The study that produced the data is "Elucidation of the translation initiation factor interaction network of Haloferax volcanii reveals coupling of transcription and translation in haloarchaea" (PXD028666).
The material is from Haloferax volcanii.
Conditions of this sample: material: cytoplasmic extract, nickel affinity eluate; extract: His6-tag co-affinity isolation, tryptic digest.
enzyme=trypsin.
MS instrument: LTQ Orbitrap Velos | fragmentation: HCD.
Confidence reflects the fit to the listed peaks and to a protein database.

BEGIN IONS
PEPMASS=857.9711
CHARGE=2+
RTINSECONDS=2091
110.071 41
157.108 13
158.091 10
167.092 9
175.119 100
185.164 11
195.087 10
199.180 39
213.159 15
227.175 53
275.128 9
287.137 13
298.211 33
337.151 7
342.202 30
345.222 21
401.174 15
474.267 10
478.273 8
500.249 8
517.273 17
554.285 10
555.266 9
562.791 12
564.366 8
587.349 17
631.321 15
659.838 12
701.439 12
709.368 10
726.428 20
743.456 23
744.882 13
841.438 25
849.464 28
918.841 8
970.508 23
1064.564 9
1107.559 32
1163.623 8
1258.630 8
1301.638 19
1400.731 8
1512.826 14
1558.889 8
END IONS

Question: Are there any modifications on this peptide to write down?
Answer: Negative.

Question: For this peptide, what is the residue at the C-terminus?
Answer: Arginine (R)

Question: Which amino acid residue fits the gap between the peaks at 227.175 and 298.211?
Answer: Peak-to-peak difference 71.036; matches alanine (A), residue mass 71.037.

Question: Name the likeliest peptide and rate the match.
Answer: IIAVGHHEDRLEVAR, probability 99%

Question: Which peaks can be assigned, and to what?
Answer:
immonium H 110.07
y1-H2O 157.11
y1-NH3 158.09
internal-GH-CO 167.09
y1 175.12
internal-GH 195.09
a2 199.18
b2 227.18
b3 298.21
internal-LEV 342.20
y3 345.22
internal-EDR 401.17
y4 474.27
y9-NH3^2 554.29
y9^2 562.79
y5 587.35
y10^2 631.32
y11^2 659.84
y12^2 709.37
y6-NH3 726.43
y6 743.46
y13^2 744.88
y7-NH3 841.44
precursor-NH3^2 849.46
y9-NH3 1107.56
y11-NH3 1301.64

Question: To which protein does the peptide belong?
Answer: Dehydrogenase (O34179), residues 239 to 253; the same sequence is also encoded elsewhere (other genes: 2).

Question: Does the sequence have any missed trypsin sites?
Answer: Cleavage did not occur after R10; the total is 1.

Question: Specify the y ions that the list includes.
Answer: y1, y3, y4, y5, y6, y9, y10, y11, y12 and y13.